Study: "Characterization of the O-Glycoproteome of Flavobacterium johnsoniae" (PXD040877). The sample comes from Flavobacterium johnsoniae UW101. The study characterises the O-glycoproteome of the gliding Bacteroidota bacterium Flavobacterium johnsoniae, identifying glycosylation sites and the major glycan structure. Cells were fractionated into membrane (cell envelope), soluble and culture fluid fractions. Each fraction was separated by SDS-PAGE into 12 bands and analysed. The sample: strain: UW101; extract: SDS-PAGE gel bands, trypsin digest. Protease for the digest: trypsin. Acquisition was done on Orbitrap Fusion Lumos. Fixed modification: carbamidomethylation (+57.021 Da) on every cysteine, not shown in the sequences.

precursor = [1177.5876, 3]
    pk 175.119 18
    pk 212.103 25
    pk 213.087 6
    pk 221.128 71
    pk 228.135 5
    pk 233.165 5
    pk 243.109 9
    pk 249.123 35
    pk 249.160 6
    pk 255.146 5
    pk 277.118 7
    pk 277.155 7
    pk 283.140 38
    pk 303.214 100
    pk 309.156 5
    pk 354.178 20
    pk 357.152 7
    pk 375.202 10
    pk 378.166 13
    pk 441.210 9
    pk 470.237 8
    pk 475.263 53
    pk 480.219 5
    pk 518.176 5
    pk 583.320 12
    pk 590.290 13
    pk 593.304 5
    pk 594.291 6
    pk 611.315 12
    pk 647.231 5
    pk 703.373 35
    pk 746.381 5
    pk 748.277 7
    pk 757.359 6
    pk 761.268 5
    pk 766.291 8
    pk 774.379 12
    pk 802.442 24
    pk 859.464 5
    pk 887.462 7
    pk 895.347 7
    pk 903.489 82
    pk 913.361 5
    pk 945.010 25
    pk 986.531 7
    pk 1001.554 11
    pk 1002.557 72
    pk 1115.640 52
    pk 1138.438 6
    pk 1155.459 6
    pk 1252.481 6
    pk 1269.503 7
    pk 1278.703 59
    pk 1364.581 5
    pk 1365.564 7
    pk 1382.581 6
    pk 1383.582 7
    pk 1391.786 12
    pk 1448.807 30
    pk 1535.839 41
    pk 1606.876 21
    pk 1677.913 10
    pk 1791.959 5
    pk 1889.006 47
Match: TFETDGDFNQNIFLPNAASGLYLVTVIDGDKR - almost certain
Modified residues: none | Precursor error: +1.3 ppm | Bond coverage: 25 of 31 | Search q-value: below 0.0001 | Source protein: Proprotein convertase, P (Fjoh_0798, A5FLU4) | Protein positions: 847-878 | Species: Flavobacterium johnsoniae | Order taken from the database: T1-F2, T4-D7, N9-Q10, G29-D30
Peak assignments: y1 at 175.12; y2 at 303.21; y4 at 475.26; y5 at 590.29; y6 at 703.37; y7 at 802.44; y8 at 903.49; y9 at 1002.56; y10 at 1115.64; y11 at 1278.70; y12 at 1391.79; y13 at 1448.81; y14 at 1535.84; y15 at 1606.88; y16 at 1677.91; y17 at 1791.96; y18 at 1889.01; y18++ at 945.01; y19++ at 1001.55; b2 at 249.12; b3 at 378.17; b7 at 766.29; b8 at 913.36; b10 at 1155.46; b11 at 1269.50; b12 at 1382.58; b7-H2O at 748.28; b8-H2O at 895.35; b10-NH3 at 1138.44; b11-NH3 at 1252.48; b12-H2O at 1364.58; b12-NH3 at 1365.56; a2 at 221.13; internal PN at 212.10; internal NI at 228.14; internal NQ at 243.11; internal LY-CO at 249.16; internal FE at 277.12; internal LY at 277.16; internal PNA at 283.14; internal PNAA at 354.18; internal NQN at 357.15; internal NIF at 375.20; internal PNAAS at 441.21; internal NQNI at 470.24; b12 13C at 1383.58